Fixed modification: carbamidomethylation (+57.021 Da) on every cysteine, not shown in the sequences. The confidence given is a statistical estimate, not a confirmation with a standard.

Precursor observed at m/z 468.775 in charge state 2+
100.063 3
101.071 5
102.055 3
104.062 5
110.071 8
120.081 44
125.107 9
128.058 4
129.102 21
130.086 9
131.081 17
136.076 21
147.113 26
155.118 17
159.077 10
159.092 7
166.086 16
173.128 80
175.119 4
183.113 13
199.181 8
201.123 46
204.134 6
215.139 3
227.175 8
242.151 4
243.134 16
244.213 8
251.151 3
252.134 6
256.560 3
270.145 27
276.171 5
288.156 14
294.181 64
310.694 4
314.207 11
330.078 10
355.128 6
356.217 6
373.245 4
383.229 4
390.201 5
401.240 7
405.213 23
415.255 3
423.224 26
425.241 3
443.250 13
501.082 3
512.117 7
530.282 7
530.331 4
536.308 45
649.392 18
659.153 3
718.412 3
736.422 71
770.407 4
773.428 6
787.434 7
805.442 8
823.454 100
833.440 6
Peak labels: y(7)+ (823.454), a(2)+ (173.128), y(6)+ (736.422), y(2)+ (294.181), b(2)+ (201.123), y(4)+ (536.308), imm. F (120.081), b(3)-H2O+ (270.145), y(3)+ (423.224), y(1)+ (147.113), y(3)-H2O+ (405.213), y(1)-H2O+ (129.102), y(5)+ (649.392), LE internal (243.134), b(3)+ (288.156), SLLE internal (443.250), b(2)-H2O+ (183.113), SLL internal (314.207), y(1)-NH3+ (130.086), LL internal (227.175), LL-CO internal (199.181), y(7)-H2O+ (805.442), b(4)+ (401.240), LLE internal (356.217), y(2)-H2O+ (276.171), LEF internal (390.201), a(4)+ (373.245), b(4)-H2O+ (383.229), imm. E (102.055), LE-CO internal (215.139), y(6)-H2O+ (718.412)
Peptide call: LSSLLEFK (99%)
Mods: none | Calculated mass: 935.5328 Da | Explained intensity: 76% | Source protein: NADP-dependent alcohol dehydrogenase, putative (EHI_107210, C4M162)

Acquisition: Source organism: Entamoeba histolytica HM-1:IMSS. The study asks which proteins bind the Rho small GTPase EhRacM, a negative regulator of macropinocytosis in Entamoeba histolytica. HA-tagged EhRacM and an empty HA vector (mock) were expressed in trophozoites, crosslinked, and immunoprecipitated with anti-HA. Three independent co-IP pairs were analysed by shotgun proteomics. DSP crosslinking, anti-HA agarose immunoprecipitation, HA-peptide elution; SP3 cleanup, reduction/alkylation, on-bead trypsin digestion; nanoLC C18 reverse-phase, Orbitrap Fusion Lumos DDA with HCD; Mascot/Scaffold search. Conditions of this sample: strain: HM-1:IMSS; material: trophozoites; genotype: HA-EhRacM overexpression; treatment: DSP crosslinking; medium: BIS medium; extract: anti-HA co-immunoprecipitation eluate. Enzyme: trypsin. Tandem mass spectra were obtained on Orbitrap Fusion Lumos.